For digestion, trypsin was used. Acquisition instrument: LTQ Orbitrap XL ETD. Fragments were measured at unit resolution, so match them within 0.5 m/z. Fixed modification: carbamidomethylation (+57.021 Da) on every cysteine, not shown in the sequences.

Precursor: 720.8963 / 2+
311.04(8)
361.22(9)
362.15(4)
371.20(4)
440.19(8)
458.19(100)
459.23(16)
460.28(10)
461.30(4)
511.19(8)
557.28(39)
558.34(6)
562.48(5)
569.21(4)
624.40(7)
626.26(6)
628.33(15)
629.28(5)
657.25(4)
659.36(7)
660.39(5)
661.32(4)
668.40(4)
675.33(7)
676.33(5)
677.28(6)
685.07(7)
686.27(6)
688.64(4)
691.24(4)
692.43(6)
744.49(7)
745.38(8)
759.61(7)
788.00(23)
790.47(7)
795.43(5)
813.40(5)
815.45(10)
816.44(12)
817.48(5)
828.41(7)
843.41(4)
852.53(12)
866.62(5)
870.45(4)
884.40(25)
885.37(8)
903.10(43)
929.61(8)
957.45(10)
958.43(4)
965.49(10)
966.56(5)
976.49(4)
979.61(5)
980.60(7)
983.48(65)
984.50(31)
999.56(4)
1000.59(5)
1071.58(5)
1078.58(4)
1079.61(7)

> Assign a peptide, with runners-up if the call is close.
1. GISLLEEAAVPWR (prob. 0.99)

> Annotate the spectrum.
458.19 y3+; 983.48 b10+; 557.28 y4+; 984.50 b10+ 13C; 884.40 b9+; 459.23 y3+ 13C; 628.33 y5+; 965.49 b10-H2O+; 957.45 y8+; 361.22 y2+; 440.19 y3-H2O+; 885.37 b9+ 13C; 828.41 y7+; 558.34 y4+ 13C; 813.40 b8+; 966.56 b10-H2O+ 13C; 629.28 y5+ 13C; 795.43 b8-H2O+; 371.20 b4+; 958.43 y8+ 13C

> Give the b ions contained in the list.
b4, b8, b9 and b10.

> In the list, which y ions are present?
y2, y3, y4, y5, y7 and y8.

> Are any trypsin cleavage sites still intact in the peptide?
Zero missed sites.

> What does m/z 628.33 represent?
Ion y5+ is the peak at m/z 628.33: the last 5 residues (AVPWR), charge 1+.